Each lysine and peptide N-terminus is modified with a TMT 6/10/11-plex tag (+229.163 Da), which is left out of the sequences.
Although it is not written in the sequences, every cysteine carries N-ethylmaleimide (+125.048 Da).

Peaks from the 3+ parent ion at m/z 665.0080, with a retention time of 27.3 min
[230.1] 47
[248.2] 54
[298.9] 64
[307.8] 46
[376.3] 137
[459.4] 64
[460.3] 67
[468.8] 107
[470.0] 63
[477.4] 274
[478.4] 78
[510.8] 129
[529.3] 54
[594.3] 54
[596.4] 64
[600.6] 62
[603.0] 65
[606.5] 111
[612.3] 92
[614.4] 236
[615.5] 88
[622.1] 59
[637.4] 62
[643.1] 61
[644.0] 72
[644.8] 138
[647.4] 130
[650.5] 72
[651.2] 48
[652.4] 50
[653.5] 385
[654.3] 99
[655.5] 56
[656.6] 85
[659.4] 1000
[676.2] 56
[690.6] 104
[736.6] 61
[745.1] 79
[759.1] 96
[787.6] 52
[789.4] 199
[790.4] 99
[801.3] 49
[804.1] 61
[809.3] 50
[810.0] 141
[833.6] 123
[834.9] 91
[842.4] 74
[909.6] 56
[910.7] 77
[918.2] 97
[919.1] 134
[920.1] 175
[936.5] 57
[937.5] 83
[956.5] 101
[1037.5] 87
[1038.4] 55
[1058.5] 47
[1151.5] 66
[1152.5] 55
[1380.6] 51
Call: VMSQNFTNCHTK
Posterior probability: 99%
Mass error: +2.9 ppm; Explained intensity: 49%; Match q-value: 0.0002; From protein: Ras GTPase-activating protein-binding protein 1 (G3bp1, P97855); Position in protein: 65-76; Measured neutral mass: 1992.002 Da; Residues the ladder does not order: V1-N5
Fragment matches: y3^2 = 307.8, y1 = 376.3, y2-18 = 459.4, b6^2 = 468.8, y2 = 477.4, y2 13C = 478.4, y3-18 = 596.4, y7^2 = 603.0, y3 = 614.4, y3 13C = 615.5, a4 = 647.4, precursor-18^3 = 659.4, b9^2 = 690.6, b10^2 = 759.1, b5 = 789.4, b5 13C = 790.4, y4 = 842.4, b6 = 936.5, y5 = 956.5, b7 = 1037.5, b7 13C = 1038.4, b8 = 1151.5, b8 13C = 1152.5

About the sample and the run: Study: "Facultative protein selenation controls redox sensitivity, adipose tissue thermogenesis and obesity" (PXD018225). Species of origin: Mus musculus. The digestion used trypsin. Spectra were acquired by CID fragmentation; the instrument was LTQ Orbitrap Velos. The fragment scans are low resolution (about ±0.5 m/z).